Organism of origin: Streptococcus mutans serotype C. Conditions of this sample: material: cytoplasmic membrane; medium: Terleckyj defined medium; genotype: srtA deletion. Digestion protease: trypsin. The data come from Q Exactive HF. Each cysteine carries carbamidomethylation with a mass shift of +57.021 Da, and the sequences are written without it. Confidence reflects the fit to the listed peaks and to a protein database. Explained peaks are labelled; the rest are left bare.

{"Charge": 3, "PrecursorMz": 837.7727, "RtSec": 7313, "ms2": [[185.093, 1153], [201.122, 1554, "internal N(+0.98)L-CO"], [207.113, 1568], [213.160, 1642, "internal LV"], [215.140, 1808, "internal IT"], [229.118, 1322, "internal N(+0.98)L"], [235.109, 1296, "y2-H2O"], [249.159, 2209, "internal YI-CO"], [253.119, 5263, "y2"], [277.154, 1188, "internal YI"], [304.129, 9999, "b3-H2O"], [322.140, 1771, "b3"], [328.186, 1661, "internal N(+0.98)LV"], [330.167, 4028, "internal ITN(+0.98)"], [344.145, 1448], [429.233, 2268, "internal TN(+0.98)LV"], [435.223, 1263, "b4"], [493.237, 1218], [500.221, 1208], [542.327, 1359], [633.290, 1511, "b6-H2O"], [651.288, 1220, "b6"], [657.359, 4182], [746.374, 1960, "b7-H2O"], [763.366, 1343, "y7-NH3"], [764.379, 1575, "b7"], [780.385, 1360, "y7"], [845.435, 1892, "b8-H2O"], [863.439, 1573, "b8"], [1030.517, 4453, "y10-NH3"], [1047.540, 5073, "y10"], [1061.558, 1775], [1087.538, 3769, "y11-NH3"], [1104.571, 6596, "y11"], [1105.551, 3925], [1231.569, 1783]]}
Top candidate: GTYITN(+0.98)LVLTTTQGPGIKVDANSF [probable, 90%]
Modifications: deamidation on N6
Chemical formula: C112H179N27O38
Calculated mass: 2510.2904 Da
Error: +2.3 ppm
Matched intensity: 78%
Bond coverage: 9 of 23
Protein's organism: Streptococcus mutans
Neutral mass: 2510.296 Da
Residues whose order the peaks leave open: G1-Y3, T5-N6, L9-Q13, P15-I17, K18-N22, S23-F24